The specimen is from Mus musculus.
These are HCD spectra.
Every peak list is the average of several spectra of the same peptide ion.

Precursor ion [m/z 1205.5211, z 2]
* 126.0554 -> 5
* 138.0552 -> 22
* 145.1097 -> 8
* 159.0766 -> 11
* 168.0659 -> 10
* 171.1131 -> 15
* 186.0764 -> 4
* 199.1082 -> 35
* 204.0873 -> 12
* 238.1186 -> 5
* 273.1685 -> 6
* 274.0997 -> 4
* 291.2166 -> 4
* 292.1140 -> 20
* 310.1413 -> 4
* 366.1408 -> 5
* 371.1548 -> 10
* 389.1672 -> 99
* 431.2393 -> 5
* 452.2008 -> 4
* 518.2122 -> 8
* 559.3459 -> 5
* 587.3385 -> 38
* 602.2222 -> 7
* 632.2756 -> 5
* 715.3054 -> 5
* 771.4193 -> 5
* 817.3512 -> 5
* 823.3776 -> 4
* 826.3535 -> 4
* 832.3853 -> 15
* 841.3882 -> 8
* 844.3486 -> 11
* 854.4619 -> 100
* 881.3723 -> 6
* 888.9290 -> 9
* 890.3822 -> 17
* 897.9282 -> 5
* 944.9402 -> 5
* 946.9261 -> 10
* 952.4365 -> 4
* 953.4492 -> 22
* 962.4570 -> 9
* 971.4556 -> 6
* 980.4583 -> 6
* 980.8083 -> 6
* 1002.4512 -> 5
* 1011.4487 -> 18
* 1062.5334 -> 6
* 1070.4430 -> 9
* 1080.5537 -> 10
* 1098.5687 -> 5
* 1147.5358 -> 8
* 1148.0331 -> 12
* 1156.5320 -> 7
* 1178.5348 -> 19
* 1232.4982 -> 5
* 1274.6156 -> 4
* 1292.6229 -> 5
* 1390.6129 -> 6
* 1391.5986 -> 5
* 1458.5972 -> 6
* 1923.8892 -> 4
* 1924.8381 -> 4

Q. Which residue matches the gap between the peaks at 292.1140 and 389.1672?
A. The observed gap, 97.0532, agrees with the residue mass of proline (P), 97.0528.

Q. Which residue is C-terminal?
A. It is aspartate (D).

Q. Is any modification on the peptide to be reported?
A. Yes. Modification(s): an iTRAQ 4-plex tag on the N-terminus, phosphorylation on T7 and carbamidomethylation on C12.

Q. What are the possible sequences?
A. (+144.10)-QSARPST(+79.97)PEPDC(+57.02)TQLEPTGD
Match confidence: 95%
Runners-up: none

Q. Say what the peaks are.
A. 145.11 [cleaved tag], 159.08 [int(SA)], 171.11 [int(PT-CO)], 199.11 [int(PT)], 273.17 [b1], 274.10 [y3-H2O], 292.11 [y3], 371.15 [y4-H2O], 389.17 [y4], 431.24 [b3], 518.21 [y5], 559.35 [a4], 587.34 [b4], 602.22 [int(PDC(+57.02)TQ)], 715.31 [int(PDC(+57.02)TQL)], 771.42 [b6], 817.35 [b13-H2O(2+)], 826.35 [b13(2+)], 841.39 [b14-H3PO4(2+)], 854.46 [b7-H3PO4], 881.37 [b14-H2O(2+)], 890.38 [b14(2+)], 897.93 [b15-H3PO4(2+)], 946.93 [b15(2+)], 952.44 [b7], 962.46 [b16-H3PO4(2+)], 1011.45 [b16(2+)], 1080.55 [b9-H3PO4], 1156.53 [precursor-H3PO4(2+)], 1178.53 [b9], 1232.50 [y11], 1292.62 [b11-H3PO4], 1390.61 [b11], 1391.60 [b11+i], 1458.60 [y13], 1923.89 [b16-H3PO4]